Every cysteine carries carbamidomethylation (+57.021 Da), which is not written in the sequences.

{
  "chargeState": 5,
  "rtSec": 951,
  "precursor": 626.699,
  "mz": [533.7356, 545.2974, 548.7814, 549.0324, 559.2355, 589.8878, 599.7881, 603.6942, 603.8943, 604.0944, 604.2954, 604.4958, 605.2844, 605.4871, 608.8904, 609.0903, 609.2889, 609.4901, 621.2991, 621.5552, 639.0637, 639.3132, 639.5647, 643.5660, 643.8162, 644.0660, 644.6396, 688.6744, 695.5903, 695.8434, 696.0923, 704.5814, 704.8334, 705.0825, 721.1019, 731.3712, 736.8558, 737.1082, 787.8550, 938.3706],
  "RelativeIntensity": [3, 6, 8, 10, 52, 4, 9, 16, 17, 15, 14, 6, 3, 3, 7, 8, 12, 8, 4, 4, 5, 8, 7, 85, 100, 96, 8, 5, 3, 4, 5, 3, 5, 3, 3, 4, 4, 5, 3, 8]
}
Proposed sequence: DAKEDARLSPDAASKAGKHDKPSKCDTCA
Certainty: 60%
Also possible: none in contention
Measured neutral mass: 3128.459 Da
Assigned peaks:
559.2355 b5
603.8943 y28 5+ isotope
603.6942 y28 5+
604.0944 y28 5+ 2nd isotope
604.2954 y28 5+ 3rd isotope
599.7881 b11 2+
644.6396 y18 3+
938.3706 y8
688.6744 b20 3+
731.3712 b21 3+
533.7356 y9 2+
787.8550 y14 2+

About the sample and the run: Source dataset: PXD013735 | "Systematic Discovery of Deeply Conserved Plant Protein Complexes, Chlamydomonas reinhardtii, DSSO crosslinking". Derived from Chlamydomonas reinhardtii. Co-fractionation and crosslinking mass spectrometry to discover conserved protein complexes in Chlamydomonas reinhardtii. A native cell extract was separated by size exclusion chromatography. Each fraction was crosslinked with DSSO and digested with trypsin or chymotrypsin, and each digest was run twice. Conditions of this sample: run type: fraction series; strain: UTEX 90; material: whole-cell native extract; treatment: DSSO crosslinking (0.5 mM, 1 hour); extract: size exclusion chromatography fraction of native extract; fraction: SEC fraction 15. Digestion protease: chymotrypsin. MS2 spectra: CID, acquired on Orbitrap Fusion Lumos.